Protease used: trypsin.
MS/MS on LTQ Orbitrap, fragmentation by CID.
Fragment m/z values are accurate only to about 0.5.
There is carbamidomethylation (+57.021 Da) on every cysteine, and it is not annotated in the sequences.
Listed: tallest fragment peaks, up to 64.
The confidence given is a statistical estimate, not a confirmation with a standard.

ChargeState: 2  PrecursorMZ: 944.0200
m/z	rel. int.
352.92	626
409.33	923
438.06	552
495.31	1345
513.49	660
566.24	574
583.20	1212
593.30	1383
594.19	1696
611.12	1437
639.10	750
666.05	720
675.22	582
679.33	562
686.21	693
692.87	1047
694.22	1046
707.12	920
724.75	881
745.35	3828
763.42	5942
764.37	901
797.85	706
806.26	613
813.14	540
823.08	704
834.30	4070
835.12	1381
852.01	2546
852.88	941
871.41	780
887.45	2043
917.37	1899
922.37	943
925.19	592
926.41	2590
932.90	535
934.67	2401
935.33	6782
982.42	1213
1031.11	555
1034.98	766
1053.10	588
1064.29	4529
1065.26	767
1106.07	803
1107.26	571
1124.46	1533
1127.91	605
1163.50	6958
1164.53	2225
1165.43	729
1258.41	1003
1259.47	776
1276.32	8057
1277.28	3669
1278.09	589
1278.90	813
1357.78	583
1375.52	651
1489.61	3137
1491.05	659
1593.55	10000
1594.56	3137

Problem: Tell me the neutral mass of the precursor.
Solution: 1886.025 Da, which is the difference m/z − 1.00728 multiplied by 2.

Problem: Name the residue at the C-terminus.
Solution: Lysine, i.e. K.

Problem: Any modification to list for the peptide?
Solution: No, none.

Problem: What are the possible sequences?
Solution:
- LAGGVNVLVETAPEKDFK, 99%

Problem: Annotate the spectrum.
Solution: 495.31 = b6-NH3+ | 583.20 = a7+ | 593.30 = b7-H2O+ | 594.19 = b7-NH3+ | 611.12 = b7+ | 666.05 = y5+ | 679.33 = y12-H2O++ | 707.12 = b8-NH3+ | 745.35 = y13++ | 763.42 = y6+ | 764.37 = y6+ isotope | 806.26 = b9-NH3+ | 834.30 = y7+ | 835.12 = y7+ isotope | 852.01 = y16++ | 887.45 = y17++ | 917.37 = y8-H2O+ | 934.67 = p-H2O++ | 1064.29 = y9+ | 1065.26 = y9+ isotope | 1124.46 = b12+ | 1163.50 = y10+ | 1164.53 = y10+ isotope | 1258.41 = y11-H2O+ | 1276.32 = y11+ | 1277.28 = y11+ isotope | 1375.52 = y12+ | 1489.61 = y13+ | 1593.55 = b16+ | 1594.56 = b16+ isotope

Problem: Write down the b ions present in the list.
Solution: b7, b12 and b16.

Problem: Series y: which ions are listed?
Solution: y5, y6, y7, y9, y10, y11, y12, y13, y16 and y17.

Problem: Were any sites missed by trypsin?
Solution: 1; cleavage was missed after K15.